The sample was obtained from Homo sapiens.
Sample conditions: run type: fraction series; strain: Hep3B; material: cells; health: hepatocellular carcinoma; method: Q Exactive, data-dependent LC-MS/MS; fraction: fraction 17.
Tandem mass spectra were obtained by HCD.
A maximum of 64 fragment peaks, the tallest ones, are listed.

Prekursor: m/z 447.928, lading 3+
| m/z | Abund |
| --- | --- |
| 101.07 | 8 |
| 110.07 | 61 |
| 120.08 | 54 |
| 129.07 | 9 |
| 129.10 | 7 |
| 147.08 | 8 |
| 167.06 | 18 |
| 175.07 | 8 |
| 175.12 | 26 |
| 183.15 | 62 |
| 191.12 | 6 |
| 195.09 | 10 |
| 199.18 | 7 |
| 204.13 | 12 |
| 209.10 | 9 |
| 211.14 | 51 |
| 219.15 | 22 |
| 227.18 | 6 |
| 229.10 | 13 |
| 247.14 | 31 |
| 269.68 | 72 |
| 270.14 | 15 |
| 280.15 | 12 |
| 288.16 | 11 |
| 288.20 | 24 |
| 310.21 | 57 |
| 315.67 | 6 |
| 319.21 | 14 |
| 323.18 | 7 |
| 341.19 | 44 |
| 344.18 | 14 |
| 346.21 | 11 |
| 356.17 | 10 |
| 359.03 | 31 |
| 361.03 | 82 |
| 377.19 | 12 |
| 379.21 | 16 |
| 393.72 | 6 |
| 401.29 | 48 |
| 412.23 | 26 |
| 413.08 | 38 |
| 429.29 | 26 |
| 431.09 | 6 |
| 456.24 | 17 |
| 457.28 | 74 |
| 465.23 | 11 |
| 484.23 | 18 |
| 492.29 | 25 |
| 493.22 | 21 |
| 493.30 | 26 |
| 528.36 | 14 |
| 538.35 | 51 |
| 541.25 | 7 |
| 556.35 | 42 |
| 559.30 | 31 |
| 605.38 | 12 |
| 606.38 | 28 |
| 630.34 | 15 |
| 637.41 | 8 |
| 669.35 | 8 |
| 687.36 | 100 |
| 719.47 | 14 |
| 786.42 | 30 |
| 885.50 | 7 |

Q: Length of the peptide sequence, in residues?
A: The peptide is 13 residues long.

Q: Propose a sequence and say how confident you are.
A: PIVFVVGAFAHGK (confident)

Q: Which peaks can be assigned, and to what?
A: 101.07 [internal-GA-CO] | 110.07 [imm. H] | 120.08 [imm. F] | 129.07 [internal-GA] | 129.10 [y1-H2O] | 183.15 [a2] | 195.09 [internal-HG] | 204.13 [y2] | 209.10 [internal-AH] | 211.14 [b2] | 219.15 [internal-VF-CO] | 247.14 [internal-VF] | 280.15 [y5(2+)] | 310.21 [b3] | 315.67 [y6(2+)] | 323.18 [y3-H2O] | 341.19 [y3] | 344.18 [y7(2+)] | 346.21 [internal-VFV] | 356.17 [internal-FAH] | 393.72 [y8(2+)] | 412.23 [y4] | 429.29 [a4] | 457.28 [b4] | 528.36 [a5] | 556.35 [b5] | 559.30 [y5] | 630.34 [y6] | 637.41 [b6-H2O] | 687.36 [y7] | 786.42 [y8] | 885.50 [y9]

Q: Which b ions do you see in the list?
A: b2, b3, b4 and b5.

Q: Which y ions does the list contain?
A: y2, y3, y4, y5, y6, y7, y8 and y9.

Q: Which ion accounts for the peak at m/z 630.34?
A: Ion y6 is the peak at m/z 630.34: the last 6 residues (AFAHGK), charge 1+.

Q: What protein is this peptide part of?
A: Ribosomal RNA small subunit methyltransferase NEP1 (EMG1, Q92979), residues 195 to 207.